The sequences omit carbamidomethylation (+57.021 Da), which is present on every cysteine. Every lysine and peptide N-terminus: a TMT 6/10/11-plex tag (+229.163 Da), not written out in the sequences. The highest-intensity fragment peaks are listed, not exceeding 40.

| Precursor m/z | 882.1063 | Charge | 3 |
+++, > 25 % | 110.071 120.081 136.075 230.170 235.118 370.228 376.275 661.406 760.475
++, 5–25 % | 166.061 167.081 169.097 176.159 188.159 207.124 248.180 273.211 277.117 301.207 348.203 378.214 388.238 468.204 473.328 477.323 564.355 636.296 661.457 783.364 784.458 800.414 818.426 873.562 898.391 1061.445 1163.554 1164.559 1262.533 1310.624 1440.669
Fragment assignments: 376.275 is y1; 477.323 is y2; 564.355 is y3; 661.406 is y4; 760.475 is y5; 873.562 is y6; 301.207 is b1; 468.204 is b2; 636.296 is b4; 783.364 is b5; 898.391 is b6; 1061.445 is b7; 370.228 is b2-H3PO4; 800.414 is b6-H3PO4; 1163.554 is b9-H3PO4; 1310.624 is b10-H3PO4; 273.211 is a1; 169.097 is internal PA; 207.124 is internal PH-CO; 235.118 is internal PH; 277.117 is internal EF; 348.203 is internal PHI; 110.071 is immonium H; 120.081 is immonium F; 136.075 is immonium Y; 230.170 is tag ion; 1164.559 is b9-H3PO4 isotope
Top candidate: AS(ph)PAFDYAEFEPHIVPSTK
Posterior probability: 0.99
Other candidates: none
Mods: phosphorylation on S2; Molecular formula: C114[13C]8H181N24[15N]2O37P; Matched intensity: 85%; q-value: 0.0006; From protein: Surfeit locus protein 2 (SURF2, Q15527); Species: Homo sapiens; Precursor neutral mass: 2643.297 Da; Order not fixed by the main ion series: P3-A4, A8-H13

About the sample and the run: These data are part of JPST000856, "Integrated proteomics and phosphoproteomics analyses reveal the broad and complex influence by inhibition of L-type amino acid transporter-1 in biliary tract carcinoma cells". The sample originates from Homo sapiens. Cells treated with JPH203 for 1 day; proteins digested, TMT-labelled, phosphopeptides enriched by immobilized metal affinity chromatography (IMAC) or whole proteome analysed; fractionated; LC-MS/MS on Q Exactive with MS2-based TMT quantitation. Sample details: strain: KKU-213; material: biliary tract cancer cells; extract: IMAC phosphopeptide enrichment. The peptides come from proteins digested with trypsin. Instrument used: Q Exactive.